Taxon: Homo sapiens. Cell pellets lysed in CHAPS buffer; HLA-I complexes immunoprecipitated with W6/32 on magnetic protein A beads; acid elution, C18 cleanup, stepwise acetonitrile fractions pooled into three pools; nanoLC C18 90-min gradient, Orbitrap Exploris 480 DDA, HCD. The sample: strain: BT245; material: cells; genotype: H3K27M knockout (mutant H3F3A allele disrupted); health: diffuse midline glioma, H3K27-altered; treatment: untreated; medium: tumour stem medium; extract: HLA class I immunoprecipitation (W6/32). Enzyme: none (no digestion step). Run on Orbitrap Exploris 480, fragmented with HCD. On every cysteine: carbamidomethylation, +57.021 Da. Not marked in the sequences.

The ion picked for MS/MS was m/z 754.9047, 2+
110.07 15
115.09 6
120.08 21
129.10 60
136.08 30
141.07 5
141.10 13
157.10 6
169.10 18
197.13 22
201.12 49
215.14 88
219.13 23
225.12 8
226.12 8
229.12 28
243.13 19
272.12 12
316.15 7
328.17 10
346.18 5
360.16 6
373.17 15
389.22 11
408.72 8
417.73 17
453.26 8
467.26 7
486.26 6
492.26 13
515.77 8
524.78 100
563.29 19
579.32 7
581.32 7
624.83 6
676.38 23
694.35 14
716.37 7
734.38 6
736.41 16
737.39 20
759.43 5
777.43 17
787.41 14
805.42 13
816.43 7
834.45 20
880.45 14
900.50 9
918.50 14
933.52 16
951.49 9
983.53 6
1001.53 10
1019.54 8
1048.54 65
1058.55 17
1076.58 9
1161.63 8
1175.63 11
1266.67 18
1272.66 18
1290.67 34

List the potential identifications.
ELPASVHALTGVDLS (99%)

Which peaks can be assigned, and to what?
110.07 Imm-H, 201.12 y2-H2O, 215.14 a2, 219.13 y2, 225.12 b2-H2O, 243.13 b2, 272.12 internal GVD, 316.15 y3-H2O, 373.17 internal TGVD, 492.26 internal PASVH, 563.29 internal PASVHA, 624.83 y13-H2O 2+, 716.37 b7-H2O, 734.38 b7, 777.43 a8, 787.41 b8-H2O, 805.42 b8, 900.50 b9-H2O, 918.50 b9, 1076.58 b11, 1175.63 b12, 1266.67 y13, 1272.66 b13-H2O, 1290.67 b13

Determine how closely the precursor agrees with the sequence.
The m/z calculates to 754.9014, so the error is +4.4 ppm.

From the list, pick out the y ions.
y2 and y13.

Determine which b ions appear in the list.
b2, b7, b8, b9, b11, b12 and b13.